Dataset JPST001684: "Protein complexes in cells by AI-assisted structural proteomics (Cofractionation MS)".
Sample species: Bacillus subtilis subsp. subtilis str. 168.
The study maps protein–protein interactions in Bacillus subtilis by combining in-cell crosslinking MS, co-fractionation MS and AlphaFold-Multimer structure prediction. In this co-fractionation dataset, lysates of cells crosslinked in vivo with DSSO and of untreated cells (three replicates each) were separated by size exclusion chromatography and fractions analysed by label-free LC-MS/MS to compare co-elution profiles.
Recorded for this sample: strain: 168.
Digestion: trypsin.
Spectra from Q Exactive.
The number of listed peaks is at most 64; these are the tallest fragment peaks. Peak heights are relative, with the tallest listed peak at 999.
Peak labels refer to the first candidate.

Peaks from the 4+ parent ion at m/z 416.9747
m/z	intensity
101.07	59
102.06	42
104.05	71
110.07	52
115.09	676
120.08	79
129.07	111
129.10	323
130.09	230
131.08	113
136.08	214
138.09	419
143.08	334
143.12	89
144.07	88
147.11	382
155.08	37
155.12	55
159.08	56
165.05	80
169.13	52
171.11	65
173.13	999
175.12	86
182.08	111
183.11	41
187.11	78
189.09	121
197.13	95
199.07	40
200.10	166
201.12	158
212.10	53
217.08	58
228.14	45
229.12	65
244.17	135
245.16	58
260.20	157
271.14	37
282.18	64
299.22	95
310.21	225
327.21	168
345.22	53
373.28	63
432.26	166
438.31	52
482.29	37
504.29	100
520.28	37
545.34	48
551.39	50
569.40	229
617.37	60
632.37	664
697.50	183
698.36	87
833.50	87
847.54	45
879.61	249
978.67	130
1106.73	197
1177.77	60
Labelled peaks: Imm-E 102.06, Imm-H 110.07, y1 175.12, a3 299.22, b3 327.21, y3 345.22, y4 482.29, y6 698.36
Proposed peptide: RAVPSEDVLSEHLGR, 90%
Modified residues: none
Chemical formula: C70H117N23O24
Calculated mass: 1663.8642 Da
Mass error: +3.3 ppm
Share of listed intensity explained: 7%
Protein match: DNA polymerase I (polA, O34996)
Residues: 439-453
Protein's organism: Bacillus subtilis